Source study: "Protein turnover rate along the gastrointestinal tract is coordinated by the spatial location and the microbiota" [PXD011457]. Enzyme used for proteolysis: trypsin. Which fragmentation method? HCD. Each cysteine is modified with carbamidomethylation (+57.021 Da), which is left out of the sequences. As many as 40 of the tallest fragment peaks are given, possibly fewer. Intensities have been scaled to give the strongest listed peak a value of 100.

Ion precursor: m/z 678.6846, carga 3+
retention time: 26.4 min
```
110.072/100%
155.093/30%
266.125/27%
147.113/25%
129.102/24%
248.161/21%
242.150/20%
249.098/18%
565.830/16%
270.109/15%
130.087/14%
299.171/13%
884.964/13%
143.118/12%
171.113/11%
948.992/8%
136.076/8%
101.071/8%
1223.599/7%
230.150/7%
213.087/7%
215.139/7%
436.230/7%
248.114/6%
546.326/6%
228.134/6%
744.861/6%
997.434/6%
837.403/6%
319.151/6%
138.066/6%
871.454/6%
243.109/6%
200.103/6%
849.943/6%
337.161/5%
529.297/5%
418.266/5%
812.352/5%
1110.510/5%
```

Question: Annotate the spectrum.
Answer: imm(Q) (101.071) | imm(H) (110.072) | y1-H2O (129.102) | y1-NH3 (130.087) | int. AV-CO (143.118) | y1 (147.113) | int. AV (171.113) | int. QA (200.103) | int. LT (215.139) | int. VQ (228.134) | y2-H2O (230.150) | int. QL (242.150) | b2-H2O (248.114) | y2 (248.161) | b2-NH3 (249.098) | b2 (266.125) | int. QAV (299.171) | b3-H2O (319.151) | b3 (337.161) | y4 (418.266) | b4 (436.230) | y5-NH3 (529.297) | y5 (546.326) | b13^2 (744.861) | b15^2 (837.403) | y16^2 (884.964) | y17^2 (948.992)

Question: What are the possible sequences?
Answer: HQAVQLPREGQEDQGLTK [99%]

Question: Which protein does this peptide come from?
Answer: Polypyrimidine tract-binding protein 3 (Ptbp3, Q8BHD7), residues 403 to 420.

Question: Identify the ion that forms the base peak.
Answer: Ion: imm(H). m/z: 110.072. Corresponds to the immonium ion of histidine.

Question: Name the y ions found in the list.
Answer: y1, y2, y4, y5, y16 and y17.

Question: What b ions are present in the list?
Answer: b2, b3, b4, b13 and b15.